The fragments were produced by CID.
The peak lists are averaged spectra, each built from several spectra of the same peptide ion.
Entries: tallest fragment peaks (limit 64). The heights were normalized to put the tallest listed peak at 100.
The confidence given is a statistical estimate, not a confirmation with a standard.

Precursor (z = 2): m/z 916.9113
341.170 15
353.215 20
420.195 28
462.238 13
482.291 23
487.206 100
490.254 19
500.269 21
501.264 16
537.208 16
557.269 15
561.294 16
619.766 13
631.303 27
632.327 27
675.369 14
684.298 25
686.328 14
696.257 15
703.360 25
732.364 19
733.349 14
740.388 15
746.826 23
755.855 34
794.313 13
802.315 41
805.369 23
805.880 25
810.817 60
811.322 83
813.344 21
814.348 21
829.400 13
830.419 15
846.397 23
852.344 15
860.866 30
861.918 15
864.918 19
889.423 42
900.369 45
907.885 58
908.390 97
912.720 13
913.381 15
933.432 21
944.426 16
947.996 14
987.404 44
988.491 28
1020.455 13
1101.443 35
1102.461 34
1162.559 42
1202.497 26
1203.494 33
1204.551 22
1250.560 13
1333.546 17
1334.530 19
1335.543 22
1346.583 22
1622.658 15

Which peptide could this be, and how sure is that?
{"LVTGEMTNSSETYNMR": 0.99}

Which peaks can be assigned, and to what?
908.390 p-NH3++, 811.322 y14++ isotope, 810.817 y14++, 907.885 p-H2O++, 900.369 y7, 987.404 y8, 802.315 y14-NH3++, 1101.443 y9, 1102.461 y9 isotope, 1203.494 y10 isotope, 420.195 y3, 631.303 b6, 1202.497 y10, 684.298 y5, 846.397 b8, 1335.543 y11 2nd isotope, 500.269 b5, 814.348 y6 isotope, 933.432 b9, 813.344 y6, 353.215 b4-H2O, 1334.530 y11 isotope, 732.364 b7, 1333.546 y11, 1020.455 b10, 1250.560 b12, 829.400 b8-NH3

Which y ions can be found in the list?
y3, y5, y6, y7, y8, y9, y10, y11 and y14.

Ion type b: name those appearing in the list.
b5, b6, b7, b8, b9, b10 and b12.

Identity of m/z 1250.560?
Identity of m/z 1250.560: b12 - the first 12 residues (LVTGEMTNSSET), charge 1+.